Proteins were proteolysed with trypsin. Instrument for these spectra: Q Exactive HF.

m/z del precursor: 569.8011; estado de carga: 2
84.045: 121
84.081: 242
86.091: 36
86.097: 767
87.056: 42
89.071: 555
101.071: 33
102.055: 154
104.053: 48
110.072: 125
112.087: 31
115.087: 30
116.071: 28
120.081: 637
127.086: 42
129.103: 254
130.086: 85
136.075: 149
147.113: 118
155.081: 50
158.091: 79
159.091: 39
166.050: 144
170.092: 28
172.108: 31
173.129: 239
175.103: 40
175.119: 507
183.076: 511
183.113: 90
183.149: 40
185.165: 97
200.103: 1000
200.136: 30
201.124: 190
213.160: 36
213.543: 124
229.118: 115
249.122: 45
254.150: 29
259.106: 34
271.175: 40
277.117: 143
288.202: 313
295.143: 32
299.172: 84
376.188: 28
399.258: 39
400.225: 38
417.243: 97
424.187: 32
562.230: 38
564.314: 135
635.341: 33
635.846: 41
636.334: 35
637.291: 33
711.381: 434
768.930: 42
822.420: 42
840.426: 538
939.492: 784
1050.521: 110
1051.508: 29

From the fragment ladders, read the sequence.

The neutral mass is 1137.588 Da for the 2+ precursor at m/z 569.8011.

y series from the C-terminal end, starting value H2O + H+ (19.018):
y1 175.119: +156.101 = R
y2 288.202: +113.083 = L/I
y3 417.243: +129.041 = E
y4 564.314: +147.071 = F
y5 711.381: +147.067 = F
y6 840.426: +129.045 = E
y7 939.492: +99.066 = V
Gap between the last y ion and the whole peptide (MH+): 199.10 = maybe A + Q; order not shown

b series read N-terminus first; origin at a proton (1.007):
b2 200.103: +199.096 = maybe A + Q; order not shown
b3 299.172: +99.069 = V

Reading, N- to C-terminus: {199.096}VEFFELR (unresolved stretches are given as masses). Mass does not tell L from I, so L stands for either.

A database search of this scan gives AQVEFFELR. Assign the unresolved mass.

199.096: AQ, 199.096 by calculation
The peptide's calculated mass is 1137.582 Da.

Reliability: high
Fragment assignments: 200.103 (b2), 939.492 (y7), 86.097 (imm(L/I)), 120.081 (imm(F)), 840.426 (y6), 183.076 (b2-NH3), 175.119 (y1), 711.381 (y5), 288.202 (y2), 201.124 (internal-VE-CO), 102.055 (imm(E)), 277.117 (internal-EF), 564.314 (y4), 84.045 (imm(E-H2O)), 229.118 (internal-VE), 1050.521 (y8-NH3), 417.243 (y3), 299.172 (b3), 158.091 (y1-NH3), 249.122 (internal-EF-CO), 822.420 (y6-H2O), 271.175 (a3), 259.106 (internal-EF-H2O), 101.071 (imm(Q)), 424.187 (internal-EFF), 295.143 (internal-FF), 172.108 (a2), 112.087 (imm(R-NH3)), 376.188 (internal-VEF)